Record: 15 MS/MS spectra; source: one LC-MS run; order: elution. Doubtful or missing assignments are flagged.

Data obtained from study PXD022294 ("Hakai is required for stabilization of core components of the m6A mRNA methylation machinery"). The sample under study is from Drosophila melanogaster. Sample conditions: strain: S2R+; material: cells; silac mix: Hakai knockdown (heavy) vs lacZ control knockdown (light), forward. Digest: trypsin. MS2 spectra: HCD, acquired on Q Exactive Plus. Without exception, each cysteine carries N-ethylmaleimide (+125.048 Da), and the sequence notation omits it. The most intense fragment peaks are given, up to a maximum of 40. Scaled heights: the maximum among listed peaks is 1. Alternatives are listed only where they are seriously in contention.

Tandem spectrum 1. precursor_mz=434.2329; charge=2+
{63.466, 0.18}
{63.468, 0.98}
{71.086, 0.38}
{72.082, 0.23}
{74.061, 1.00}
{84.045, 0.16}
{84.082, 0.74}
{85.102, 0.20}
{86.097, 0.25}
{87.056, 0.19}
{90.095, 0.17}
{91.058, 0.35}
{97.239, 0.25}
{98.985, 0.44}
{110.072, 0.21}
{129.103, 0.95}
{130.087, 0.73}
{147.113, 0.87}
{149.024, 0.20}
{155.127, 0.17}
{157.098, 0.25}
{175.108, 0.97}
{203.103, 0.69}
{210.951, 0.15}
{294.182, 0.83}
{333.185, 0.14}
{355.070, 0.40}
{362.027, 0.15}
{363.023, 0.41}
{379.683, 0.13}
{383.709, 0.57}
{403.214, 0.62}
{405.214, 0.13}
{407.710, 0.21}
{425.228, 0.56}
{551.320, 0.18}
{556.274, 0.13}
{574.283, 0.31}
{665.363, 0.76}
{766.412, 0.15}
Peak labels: 74.06 a1, 175.11 a2, 129.10 y1-H2O, 147.11 y1, 294.18 y2, 665.36 y5, 84.08 imm K-NH3, 130.09 y1-NH3, 203.10 b2, 383.71 y6 2+, 425.23 precursor-H2O 2+, 574.28 b5, 87.06 imm N, 551.32 y4, 84.05 imm E-H2O, 766.41 y6, 333.19 y5 2+, 405.21 y3-H2O, 556.27 b5-H2O
Possible sequences:
- TTNKEFK (99%)
Theoretical neutral mass: 866.4498 Da

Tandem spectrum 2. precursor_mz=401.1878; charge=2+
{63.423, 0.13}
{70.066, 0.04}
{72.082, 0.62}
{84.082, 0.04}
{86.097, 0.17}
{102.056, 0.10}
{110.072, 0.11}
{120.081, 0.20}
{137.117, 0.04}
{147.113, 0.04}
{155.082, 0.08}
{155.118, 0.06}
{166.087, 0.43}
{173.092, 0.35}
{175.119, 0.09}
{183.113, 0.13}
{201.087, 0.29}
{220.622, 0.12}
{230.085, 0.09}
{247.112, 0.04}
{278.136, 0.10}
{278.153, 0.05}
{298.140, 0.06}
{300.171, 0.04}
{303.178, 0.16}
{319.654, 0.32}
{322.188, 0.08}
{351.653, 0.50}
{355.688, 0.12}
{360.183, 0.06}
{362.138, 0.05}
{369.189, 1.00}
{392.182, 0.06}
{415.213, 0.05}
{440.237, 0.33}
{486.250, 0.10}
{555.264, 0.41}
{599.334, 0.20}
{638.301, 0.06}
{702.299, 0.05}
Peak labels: 440.24 y4, 303.18 y3, 220.62 y4 2+, 110.07 imm H, 102.06 imm E, 175.12 y1, 392.18 precursor-H2O 2+, 362.14 b3
Possible sequences:
- TMEHAGR (80%)

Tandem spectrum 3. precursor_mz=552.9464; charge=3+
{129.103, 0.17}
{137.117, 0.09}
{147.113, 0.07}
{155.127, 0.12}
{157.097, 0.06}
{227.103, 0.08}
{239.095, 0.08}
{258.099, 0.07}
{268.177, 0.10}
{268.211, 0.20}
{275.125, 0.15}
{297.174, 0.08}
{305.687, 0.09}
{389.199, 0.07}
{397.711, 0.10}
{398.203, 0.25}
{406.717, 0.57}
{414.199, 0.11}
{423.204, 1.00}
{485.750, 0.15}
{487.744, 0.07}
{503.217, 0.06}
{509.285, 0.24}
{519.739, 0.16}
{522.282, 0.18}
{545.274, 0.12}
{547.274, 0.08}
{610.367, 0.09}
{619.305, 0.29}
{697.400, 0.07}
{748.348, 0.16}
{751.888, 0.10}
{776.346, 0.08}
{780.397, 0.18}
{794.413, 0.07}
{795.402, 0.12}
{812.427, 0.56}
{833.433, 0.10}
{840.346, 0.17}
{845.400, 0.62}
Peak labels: 423.20 y7 2+, 845.40 y7, 406.72 b7 2+, 812.43 b7, 619.31 y5, 398.20 b7-NH3 2+, 129.10 y1-H2O, 748.35 y6, 795.40 b7-NH3, 414.20 y7-H2O 2+, 268.18 b2-NH3, 397.71 b7-H2O 2+, 610.37 b5, 305.69 b5 2+, 297.17 b5-NH3 2+, 547.27 precursor-NH3 3+, 227.10 int. PE, 794.41 b7-H2O, 147.11 y1, 697.40 b6
Possible sequences:
- KRPLDSDPENEQTK (90%)
Theoretical neutral mass: 1655.8115 Da

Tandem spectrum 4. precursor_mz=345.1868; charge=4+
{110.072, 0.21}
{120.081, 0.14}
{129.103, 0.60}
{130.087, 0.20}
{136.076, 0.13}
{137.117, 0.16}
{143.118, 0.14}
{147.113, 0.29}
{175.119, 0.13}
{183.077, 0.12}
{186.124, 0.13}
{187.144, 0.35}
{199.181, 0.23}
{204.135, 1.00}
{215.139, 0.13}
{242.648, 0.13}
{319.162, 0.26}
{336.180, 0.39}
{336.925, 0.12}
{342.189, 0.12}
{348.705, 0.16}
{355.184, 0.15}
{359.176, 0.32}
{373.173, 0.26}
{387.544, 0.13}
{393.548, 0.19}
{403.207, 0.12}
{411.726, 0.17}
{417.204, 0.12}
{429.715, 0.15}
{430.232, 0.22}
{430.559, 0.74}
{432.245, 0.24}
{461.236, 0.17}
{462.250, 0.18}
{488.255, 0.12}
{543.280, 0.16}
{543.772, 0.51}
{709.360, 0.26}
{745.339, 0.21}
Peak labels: 204.14 y2, 129.10 y1-H2O, 147.11 y1, 319.16 y3, 432.25 y4, 110.07 imm H, 130.09 y1-NH3, 393.55 y10 3+, 186.12 y2-H2O, 417.20 b7 2+, 183.08 b2-NH3
Possible sequences:
- AQENRPHIIDGK (99%)
Theoretical neutral mass: 1376.7161 Da

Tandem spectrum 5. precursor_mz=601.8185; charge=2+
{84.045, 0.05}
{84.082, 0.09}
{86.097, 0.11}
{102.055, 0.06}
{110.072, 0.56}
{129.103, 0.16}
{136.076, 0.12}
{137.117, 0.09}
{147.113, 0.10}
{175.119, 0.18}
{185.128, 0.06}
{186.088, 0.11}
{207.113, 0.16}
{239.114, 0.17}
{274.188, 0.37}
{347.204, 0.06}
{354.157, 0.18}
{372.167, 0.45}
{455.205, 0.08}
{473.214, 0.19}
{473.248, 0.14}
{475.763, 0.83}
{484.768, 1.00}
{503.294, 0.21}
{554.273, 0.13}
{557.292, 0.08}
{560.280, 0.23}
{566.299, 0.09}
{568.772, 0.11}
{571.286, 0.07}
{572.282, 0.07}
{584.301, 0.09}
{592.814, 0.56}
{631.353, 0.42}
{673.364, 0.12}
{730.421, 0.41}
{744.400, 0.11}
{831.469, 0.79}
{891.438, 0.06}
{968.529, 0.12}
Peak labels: 484.77 y9 2+, 475.76 y9-H2O 2+, 831.47 y8, 110.07 imm H, 592.81 precursor-H2O 2+, 372.17 b3, 631.35 y6, 730.42 y7, 503.29 y5, 473.21 b4, 175.12 y1, 354.16 b3-H2O, 239.11 int. HT, 207.11 a2, 554.27 b5-H2O, 968.53 y9, 136.08 imm Y, 186.09 int. QG, 566.30 y10 2+, 557.29 y10-H2O 2+, 455.21 b4-H2O, 572.28 b5, 347.20 y3, 84.05 imm Q-NH3
Possible sequences:
- AYHTVQGVTAR (99%)
Theoretical neutral mass: 1201.6204 Da

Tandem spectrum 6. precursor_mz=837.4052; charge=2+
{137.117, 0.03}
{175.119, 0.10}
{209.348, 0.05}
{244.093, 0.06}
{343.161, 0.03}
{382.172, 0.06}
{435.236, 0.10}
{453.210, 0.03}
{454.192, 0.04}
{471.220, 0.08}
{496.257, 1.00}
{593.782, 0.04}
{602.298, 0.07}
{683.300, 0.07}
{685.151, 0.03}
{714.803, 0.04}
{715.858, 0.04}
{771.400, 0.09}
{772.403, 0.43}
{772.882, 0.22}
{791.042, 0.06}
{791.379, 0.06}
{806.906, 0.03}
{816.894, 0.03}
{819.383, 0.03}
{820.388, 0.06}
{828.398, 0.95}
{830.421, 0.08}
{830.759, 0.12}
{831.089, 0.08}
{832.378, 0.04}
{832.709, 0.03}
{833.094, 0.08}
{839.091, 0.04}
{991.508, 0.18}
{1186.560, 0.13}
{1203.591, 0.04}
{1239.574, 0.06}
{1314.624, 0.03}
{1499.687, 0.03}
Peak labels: 496.26 y8 2+, 828.40 precursor-H2O 2+, 772.88 y14 2+, 991.51 y8, 1186.56 y10-NH3, 175.12 y1, 435.24 y3, 471.22 b5, 683.30 b7, 602.30 y10 2+, 382.17 b4-H2O, 1239.57 b12, 244.09 b2, 715.86 y13 2+, 593.78 y10-NH3 2+, 454.19 b5-NH3, 1203.59 y10, 453.21 b5-H2O, 343.16 b3, 1314.62 y12-NH3, 1499.69 b14
Possible sequences:
- ENVGAPDGQQSRPYR (99%)
Theoretical neutral mass: 1672.7917 Da

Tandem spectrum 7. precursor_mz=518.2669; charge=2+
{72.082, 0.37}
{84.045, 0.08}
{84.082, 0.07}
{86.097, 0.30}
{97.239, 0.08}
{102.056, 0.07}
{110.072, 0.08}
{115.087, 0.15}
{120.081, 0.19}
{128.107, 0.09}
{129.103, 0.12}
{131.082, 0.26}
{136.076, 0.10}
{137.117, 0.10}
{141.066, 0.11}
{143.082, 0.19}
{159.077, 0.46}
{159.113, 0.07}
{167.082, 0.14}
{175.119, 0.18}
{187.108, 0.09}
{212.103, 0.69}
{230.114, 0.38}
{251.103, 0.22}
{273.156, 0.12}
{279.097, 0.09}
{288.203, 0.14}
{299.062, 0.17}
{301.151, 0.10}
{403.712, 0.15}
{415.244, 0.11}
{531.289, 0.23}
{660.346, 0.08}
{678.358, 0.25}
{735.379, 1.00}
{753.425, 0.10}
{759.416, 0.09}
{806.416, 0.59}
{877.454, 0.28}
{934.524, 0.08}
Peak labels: 735.38 y6, 212.10 b3-H2O, 806.42 y7, 159.08 b2, 230.11 b3, 86.10 imm L/I, 877.45 y8, 131.08 a2, 678.36 y5, 531.29 y4, 120.08 imm F, 143.08 int. AA, 175.12 y1, 115.09 int. AA-CO, 403.71 y7 2+, 288.20 y2, 273.16 a4, 141.07 b2-H2O, 301.15 b4, 84.05 imm E-H2O, 660.35 y5-H2O, 102.06 imm E
Possible sequences:
- ASAAGFNELR (99%)
Theoretical neutral mass: 1034.5145 Da

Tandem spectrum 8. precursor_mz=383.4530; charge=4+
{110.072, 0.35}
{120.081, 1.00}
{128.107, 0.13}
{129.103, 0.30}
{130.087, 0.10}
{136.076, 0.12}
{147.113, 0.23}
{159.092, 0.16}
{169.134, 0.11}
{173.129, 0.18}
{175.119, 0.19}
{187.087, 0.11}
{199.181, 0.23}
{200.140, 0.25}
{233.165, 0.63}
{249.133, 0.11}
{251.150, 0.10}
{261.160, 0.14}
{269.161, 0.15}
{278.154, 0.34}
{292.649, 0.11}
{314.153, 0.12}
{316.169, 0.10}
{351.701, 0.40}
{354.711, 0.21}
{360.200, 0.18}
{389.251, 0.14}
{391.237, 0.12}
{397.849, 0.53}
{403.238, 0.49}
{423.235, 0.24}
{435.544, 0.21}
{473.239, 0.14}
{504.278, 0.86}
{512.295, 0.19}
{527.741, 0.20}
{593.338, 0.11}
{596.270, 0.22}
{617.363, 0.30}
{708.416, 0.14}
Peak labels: 397.85 y9 3+, 110.07 imm H, 199.18 a2, 596.27 y9 2+, 435.54 y10 3+, 527.74 y8 2+, 175.12 y1, 360.20 y3, 473.24 y11 3+, 292.65 y5 2+, 249.13 y4 2+
Possible sequences:
- ILLHCIESHANR (99%)
Theoretical neutral mass: 1529.7773 Da

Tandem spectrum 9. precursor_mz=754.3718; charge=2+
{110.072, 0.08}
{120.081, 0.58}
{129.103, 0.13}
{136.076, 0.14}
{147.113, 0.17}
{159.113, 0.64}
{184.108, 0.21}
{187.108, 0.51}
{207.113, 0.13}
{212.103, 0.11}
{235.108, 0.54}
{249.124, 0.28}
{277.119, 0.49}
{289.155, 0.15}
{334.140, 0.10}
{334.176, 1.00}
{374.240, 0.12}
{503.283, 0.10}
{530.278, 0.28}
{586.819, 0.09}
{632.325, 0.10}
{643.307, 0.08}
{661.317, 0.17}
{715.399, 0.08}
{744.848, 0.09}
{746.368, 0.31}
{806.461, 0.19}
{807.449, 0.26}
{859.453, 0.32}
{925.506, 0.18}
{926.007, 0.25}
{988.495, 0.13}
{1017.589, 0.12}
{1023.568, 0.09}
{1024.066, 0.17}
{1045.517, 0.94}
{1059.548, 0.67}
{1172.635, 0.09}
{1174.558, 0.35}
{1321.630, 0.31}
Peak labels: 334.18 b3, 1045.52 y9, 159.11 a2, 120.08 imm F, 187.11 b2, 277.12 int. FE, 1174.56 y10, 859.45 y7, 746.37 y6, 1321.63 y11, 249.12 int. FE-CO, 661.32 y11 2+, 147.11 y1, 129.10 y1-H2O, 988.50 y8, 374.24 y3, 503.28 y4, 632.33 y5, 334.14 int. FEG
Possible sequences:
- SVFEGELNEENLK (99%)
Theoretical neutral mass: 1506.7202 Da

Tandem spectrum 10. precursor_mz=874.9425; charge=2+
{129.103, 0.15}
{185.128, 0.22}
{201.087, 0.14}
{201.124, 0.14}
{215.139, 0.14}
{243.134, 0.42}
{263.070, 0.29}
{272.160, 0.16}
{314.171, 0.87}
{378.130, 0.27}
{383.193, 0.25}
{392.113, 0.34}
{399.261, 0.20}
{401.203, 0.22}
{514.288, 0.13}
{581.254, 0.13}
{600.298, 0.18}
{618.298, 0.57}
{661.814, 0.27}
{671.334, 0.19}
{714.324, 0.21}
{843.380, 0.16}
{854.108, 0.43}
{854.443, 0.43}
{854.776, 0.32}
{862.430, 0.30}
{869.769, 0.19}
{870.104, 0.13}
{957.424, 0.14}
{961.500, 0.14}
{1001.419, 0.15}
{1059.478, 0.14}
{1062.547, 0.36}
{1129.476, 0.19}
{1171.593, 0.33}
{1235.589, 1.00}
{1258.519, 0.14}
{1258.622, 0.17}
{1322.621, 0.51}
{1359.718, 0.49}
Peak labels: 1235.59 y12, 314.17 b3, 618.30 y12 2+, 1322.62 y13, 243.13 b2, 1171.59 y12-CH4SO, 661.81 y13 2+, 401.20 int. EAIS, 1258.62 y13-CH4SO, 272.16 int. AIS, 215.14 a2, 514.29 b5, 581.25 y5
Possible sequences:
- IEAISPGTNTALAM(ox)GMR (45%)
- IEAISPGTNTALAMGM(ox)R (45%)

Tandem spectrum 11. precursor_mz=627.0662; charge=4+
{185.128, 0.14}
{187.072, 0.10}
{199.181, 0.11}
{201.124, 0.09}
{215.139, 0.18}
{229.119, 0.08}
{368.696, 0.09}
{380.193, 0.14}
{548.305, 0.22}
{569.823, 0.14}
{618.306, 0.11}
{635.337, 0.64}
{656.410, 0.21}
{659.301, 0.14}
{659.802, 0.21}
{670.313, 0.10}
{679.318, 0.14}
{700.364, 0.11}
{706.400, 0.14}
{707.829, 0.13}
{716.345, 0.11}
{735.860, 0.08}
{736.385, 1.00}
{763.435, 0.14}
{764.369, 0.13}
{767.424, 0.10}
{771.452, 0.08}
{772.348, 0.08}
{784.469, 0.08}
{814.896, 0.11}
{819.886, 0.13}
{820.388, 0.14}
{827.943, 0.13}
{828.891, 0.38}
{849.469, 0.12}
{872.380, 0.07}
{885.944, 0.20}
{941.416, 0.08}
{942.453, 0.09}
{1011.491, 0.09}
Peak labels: 736.39 y7, 635.34 y6, 828.89 b14 2+, 548.31 y5, 215.14 a2, 820.39 b14-H2O 2+ isotope, 380.19 b3, 679.32 b11 2+, 764.37 b13 2+, 819.89 b14-H2O 2+, 849.47 y8, 618.31 y6-NH3, 187.07 int. GE, 670.31 b11-H2O 2+, 201.12 int. ID-CO, 368.70 y7 2+, 735.86 b12 2+, 229.12 int. ID, 872.38 b7
Possible sequences:
- ELHFTEDKEIDLGEITSTNSVK (90%)
Theoretical neutral mass: 2504.2282 Da

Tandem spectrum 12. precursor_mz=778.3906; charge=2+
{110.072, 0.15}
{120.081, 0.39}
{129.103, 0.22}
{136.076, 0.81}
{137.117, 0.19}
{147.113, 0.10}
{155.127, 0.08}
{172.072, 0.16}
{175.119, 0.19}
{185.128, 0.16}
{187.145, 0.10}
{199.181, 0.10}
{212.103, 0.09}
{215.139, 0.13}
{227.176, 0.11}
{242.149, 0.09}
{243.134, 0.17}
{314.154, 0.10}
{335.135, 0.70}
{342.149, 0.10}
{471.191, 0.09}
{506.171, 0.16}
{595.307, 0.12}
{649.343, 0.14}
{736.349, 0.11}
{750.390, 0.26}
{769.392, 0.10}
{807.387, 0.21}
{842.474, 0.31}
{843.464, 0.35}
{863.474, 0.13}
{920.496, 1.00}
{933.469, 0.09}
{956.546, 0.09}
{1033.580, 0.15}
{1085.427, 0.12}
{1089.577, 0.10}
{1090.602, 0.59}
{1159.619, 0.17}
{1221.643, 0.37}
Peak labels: 920.50 y8, 136.08 imm Y, 335.14 b3, 1090.60 y10, 120.08 imm F, 1221.64 y11, 750.39 y6, 175.12 y1, 506.17 b5-NH3, 172.07 b2, 1033.58 y9, 649.34 y5, 215.14 int. LT, 863.47 y7, 187.15 int. LT-CO
Possible sequences:
- NGYMGIGLTAQQFR (99%)
Theoretical neutral mass: 1554.7613 Da

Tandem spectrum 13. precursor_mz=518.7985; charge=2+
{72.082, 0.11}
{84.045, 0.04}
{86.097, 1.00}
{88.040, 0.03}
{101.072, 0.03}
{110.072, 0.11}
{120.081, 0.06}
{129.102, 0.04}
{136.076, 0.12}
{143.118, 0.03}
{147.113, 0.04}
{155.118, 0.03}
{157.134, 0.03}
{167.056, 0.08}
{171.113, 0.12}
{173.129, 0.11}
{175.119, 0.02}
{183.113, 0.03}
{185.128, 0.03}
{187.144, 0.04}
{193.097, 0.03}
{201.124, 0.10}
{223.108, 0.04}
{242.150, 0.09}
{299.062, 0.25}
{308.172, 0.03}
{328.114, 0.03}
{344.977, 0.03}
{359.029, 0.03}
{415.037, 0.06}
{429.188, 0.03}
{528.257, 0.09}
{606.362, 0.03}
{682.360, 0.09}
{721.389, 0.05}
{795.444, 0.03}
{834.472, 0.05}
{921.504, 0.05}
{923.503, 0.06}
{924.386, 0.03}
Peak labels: 86.10 imm L/I, 171.11 b2, 173.13 int. SL-CO, 201.12 int. SL, 242.15 b3, 682.36 y6, 120.08 imm F, 923.50 y9, 147.11 y1, 129.10 y1-H2O, 183.11 int. SL-H2O, 795.44 y7, 185.13 int. AL, 143.12 a2, 157.13 int. AL-CO
Possible sequences:
- LGALGFMSLK (99%)
Theoretical neutral mass: 1035.5787 Da

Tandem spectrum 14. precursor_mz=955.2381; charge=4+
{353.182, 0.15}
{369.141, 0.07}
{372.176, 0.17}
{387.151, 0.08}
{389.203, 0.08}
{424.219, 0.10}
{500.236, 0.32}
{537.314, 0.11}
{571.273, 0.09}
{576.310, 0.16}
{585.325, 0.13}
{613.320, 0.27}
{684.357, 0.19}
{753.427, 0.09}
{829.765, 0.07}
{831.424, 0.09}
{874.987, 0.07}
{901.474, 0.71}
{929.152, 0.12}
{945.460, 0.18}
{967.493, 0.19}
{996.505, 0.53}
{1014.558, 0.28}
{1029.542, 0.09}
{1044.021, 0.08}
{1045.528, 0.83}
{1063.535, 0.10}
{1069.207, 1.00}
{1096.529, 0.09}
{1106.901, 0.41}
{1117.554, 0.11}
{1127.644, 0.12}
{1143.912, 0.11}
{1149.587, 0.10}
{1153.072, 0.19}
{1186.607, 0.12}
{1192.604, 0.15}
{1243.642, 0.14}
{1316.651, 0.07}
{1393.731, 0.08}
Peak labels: 1069.21 y28 3+, 1045.53 y27 3+, 901.47 y8, 996.51 y26 3+, 1106.90 y29 3+, 500.24 b4, 1014.56 y9, 613.32 b5, 967.49 y25 3+, 684.36 b6, 372.18 b3, 576.31 y5, 1192.60 y31 3+, 1243.64 y22 2+, 585.33 a5, 929.15 y24 3+, 1127.64 y10, 1149.59 y30 3+, 753.43 y13 2+, 1029.54 y18 2+, 831.42 b7, 387.15 int. EEQ, 369.14 int. EEQ-H2O, 874.99 y15 2+
Possible sequences:
- LEEQLAFSDWINSNLGHDKDLQHLLPIDSEGKR (99%)
Theoretical neutral mass: 3816.9071 Da

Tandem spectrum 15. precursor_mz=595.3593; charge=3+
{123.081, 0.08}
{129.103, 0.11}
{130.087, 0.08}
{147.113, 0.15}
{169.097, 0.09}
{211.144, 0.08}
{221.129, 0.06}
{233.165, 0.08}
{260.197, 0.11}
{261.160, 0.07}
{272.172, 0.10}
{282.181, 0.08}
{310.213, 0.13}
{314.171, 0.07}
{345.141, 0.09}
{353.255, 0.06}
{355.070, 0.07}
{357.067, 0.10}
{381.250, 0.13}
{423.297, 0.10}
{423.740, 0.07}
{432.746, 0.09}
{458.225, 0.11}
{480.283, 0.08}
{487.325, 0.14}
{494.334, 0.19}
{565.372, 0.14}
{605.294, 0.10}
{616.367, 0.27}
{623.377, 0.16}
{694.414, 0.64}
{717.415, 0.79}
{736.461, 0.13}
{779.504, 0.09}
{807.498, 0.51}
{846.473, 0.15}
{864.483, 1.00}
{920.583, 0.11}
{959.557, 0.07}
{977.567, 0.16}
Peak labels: 864.48 y7, 717.42 y6, 694.41 b7, 807.50 b8, 616.37 y5, 494.33 b5, 977.57 y8, 623.38 int. PLVLAE, 846.47 y7-H2O, 147.11 y1, 487.33 y4, 565.37 b6, 310.21 int. PLV, 381.25 b4, 260.20 y2, 129.10 y1-H2O, 920.58 b9, 458.23 int. TENI, 423.30 int. PLVL, 432.75 y7 2+, 345.14 int. TEN, 169.10 b2, 779.50 a8, 282.18 b3, 130.09 y1-NH3, 211.14 int. PL, 233.17 int. LF-CO, 480.28 y8-H2O 2+, 261.16 int. LF, 314.17 int. LAE, 423.74 y7-H2O 2+, 959.56 y8-H2O, 353.26 a4
Possible sequences:
- APLVLAELLFTENIIK (99%)
Theoretical neutral mass: 1783.0495 Da